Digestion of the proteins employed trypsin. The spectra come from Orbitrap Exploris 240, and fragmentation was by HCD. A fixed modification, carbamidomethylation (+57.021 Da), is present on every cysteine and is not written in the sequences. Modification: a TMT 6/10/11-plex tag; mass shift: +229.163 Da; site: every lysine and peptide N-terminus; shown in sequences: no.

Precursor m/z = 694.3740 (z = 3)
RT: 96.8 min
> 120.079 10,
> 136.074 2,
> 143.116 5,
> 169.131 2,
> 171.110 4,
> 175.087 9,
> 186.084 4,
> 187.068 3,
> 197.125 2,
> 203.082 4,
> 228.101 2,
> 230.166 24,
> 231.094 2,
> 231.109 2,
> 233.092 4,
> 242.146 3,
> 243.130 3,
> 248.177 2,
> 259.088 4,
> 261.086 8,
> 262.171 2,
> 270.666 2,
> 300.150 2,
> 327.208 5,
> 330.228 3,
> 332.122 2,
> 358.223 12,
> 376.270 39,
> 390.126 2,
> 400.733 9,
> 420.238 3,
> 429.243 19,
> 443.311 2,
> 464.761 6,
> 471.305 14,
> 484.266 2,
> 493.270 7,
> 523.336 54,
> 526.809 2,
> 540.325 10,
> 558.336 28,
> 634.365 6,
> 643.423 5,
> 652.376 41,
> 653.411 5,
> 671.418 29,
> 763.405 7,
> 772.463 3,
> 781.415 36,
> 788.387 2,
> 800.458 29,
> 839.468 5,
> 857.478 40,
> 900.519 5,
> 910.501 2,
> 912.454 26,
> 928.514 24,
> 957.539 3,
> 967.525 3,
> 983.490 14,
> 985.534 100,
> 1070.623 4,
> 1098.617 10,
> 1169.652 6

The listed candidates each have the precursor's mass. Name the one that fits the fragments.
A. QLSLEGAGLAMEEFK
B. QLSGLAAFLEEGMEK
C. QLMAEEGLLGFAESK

A, namely QLSLEGAGLAMEEFK. Looking at matched b and y ions, we get 17 for A, 4 for B and 3 for C.

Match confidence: almost certain
Peak labels: 376.270 y1, 523.336 y2, 262.171 y2++, 652.376 y3, 781.415 y4, 912.454 y5, 983.490 y6, 358.223 b1, 471.305 b2, 558.336 b3, 671.418 b4, 800.458 b5, 857.478 b6, 928.514 b7, 985.534 b8, 1098.617 b9, 1169.652 b10, 634.365 y3-H2O, 763.405 y4-H2O, 540.325 b3-H2O, 653.411 b4-H2O, 839.468 b6-H2O, 910.501 b7-H2O, 967.525 b8-H2O, 330.228 a1, 443.311 a2, 643.423 a4, 772.463 a5, 900.519 a7, 957.539 a8, 1070.623 a9, 143.116 internal GL-CO, 171.110 internal GL, 175.087 internal AM-CO, 186.084 internal GAG, 187.068 internal EG, 203.082 internal AM, 231.094 internal EE-CO, 233.092 internal ME-CO, 242.146 internal AGL, 243.130 internal LE, 259.088 internal EE, 261.086 internal ME, 300.150 internal LEG, 332.122 internal AME, 390.126 internal MEE, 120.079 imm. F, 230.166 whole tag